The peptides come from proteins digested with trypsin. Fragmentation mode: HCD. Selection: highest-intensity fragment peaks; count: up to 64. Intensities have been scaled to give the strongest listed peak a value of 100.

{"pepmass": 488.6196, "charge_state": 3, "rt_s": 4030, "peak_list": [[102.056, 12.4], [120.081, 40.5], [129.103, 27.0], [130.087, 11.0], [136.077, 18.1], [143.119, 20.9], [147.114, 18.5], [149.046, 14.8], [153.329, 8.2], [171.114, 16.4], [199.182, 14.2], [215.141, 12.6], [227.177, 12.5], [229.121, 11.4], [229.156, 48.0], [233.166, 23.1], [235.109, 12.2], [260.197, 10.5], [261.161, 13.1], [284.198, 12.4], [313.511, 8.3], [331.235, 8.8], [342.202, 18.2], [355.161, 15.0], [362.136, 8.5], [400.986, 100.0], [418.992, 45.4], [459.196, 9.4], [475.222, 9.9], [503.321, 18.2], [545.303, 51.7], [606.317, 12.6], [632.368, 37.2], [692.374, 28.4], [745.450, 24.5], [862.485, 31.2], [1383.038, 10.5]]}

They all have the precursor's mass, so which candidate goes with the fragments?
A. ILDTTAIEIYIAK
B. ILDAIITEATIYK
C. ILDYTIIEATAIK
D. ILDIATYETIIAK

Choice C (ILDYTIIEATAIK).

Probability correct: 0.99
Marked peaks: 147.114 y1, 260.197 y2, 331.235 y3, 503.321 y5, 632.368 y6, 745.450 y7, 227.177 b2, 342.202 b3, 606.317 b5, 129.103 y1-H2O, 130.087 y1-NH3, 199.182 a2, 102.056 imm(E), 136.077 imm(Y)